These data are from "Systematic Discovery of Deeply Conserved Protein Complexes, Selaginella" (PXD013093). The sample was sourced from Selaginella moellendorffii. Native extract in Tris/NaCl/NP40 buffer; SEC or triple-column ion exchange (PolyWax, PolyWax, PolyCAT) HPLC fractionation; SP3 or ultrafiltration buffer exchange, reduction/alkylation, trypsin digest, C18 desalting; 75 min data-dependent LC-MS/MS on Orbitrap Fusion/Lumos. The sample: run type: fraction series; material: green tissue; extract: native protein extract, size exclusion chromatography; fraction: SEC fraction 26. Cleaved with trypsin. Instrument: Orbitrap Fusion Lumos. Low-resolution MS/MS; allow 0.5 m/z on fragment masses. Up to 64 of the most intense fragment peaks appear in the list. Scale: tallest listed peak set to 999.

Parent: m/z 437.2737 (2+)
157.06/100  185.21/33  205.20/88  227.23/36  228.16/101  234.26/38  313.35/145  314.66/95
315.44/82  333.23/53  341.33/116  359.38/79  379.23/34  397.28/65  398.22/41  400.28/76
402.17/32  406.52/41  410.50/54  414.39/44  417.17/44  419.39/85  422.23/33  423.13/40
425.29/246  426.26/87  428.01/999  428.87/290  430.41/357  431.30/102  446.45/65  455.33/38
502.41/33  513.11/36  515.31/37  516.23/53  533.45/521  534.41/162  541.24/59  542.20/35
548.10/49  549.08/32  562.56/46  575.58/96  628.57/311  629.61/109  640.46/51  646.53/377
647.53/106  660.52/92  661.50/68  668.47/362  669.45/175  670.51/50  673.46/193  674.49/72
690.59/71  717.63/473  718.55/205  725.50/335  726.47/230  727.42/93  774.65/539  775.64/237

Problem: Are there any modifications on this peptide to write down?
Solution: No, nothing to report.

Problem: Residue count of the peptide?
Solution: Its length is 9 residues.

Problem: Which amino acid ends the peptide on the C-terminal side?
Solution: Lysine (K).

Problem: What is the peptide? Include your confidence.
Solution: VGALSIVSK
How sure: 0.99

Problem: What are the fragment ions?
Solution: y8 = 774.65 | y5 = 533.45 | y7 = 717.63 | y6 = 646.53 | y8 iso1 = 775.64 | y7 iso1 = 718.55 | y5 iso1 = 534.41 | a4 = 313.35 | b4 = 341.33 | y6 iso1 = 647.53 | b3 = 228.16 | b2 = 157.06 | y4 = 446.45 | y3 = 333.23 | b7 = 640.46 | y2 = 234.26